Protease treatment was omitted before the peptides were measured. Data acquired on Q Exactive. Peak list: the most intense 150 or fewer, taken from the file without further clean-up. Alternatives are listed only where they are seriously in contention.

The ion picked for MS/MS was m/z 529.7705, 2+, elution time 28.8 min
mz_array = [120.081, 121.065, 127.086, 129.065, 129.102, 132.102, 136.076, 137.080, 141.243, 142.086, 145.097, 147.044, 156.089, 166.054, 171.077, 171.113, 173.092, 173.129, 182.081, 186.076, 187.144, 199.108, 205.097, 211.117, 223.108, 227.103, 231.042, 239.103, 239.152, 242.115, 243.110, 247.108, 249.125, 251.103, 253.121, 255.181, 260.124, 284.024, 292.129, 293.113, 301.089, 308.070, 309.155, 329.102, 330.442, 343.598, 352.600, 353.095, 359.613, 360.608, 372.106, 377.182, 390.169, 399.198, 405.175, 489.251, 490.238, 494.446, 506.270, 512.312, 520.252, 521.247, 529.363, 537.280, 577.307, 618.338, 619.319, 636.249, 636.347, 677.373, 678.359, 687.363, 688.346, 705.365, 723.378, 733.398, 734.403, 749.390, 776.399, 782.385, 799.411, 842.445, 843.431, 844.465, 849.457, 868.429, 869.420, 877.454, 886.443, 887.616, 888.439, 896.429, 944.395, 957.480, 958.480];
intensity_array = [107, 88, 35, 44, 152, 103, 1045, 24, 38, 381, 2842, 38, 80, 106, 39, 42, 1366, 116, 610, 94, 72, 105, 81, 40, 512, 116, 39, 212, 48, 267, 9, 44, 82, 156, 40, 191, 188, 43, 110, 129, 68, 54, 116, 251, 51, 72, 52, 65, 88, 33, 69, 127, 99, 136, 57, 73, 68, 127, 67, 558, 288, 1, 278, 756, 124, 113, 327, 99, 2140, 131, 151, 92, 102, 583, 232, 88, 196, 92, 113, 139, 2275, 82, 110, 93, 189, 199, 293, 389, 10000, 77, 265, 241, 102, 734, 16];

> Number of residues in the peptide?
9 residues.

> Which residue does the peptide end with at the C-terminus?
Y = tyrosine.

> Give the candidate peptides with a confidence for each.
TASYVRAQY
Probability correct: 99%
Alternatives: none found

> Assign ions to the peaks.
immonium Y = 136.076; immonium Y isotope = 137.080; a2 = 145.097; b2 = 173.092; y1 = 182.081; int. SY-CO = 223.108; b3-H2O = 242.115; int. SY = 251.103; b3 = 260.124; y2-H2O = 292.129; y2-NH3 = 293.113; b4-H2O = 405.175; int. SYVR = 506.270; y4-NH3 = 520.252; y4 = 537.280; y5-NH3 = 619.319; y5 = 636.347; b6 = 678.359; b7 = 749.390; y6-NH3 = 782.385; y6 = 799.411; a8 = 849.457; y7-H2O = 868.429; y7-NH3 = 869.420; b8 = 877.454; y7 = 886.443; y8 = 957.480; y8 isotope = 958.480

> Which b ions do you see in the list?
b2, b3, b6, b7 and b8.

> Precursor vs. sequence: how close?
The theoretical value, m/z 529.7669, yields a relative error of +6.8 ppm.

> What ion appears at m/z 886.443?
The peak at m/z 886.443 comes from y7, that is, the last 7 residues (SYVRAQY), charge 1+.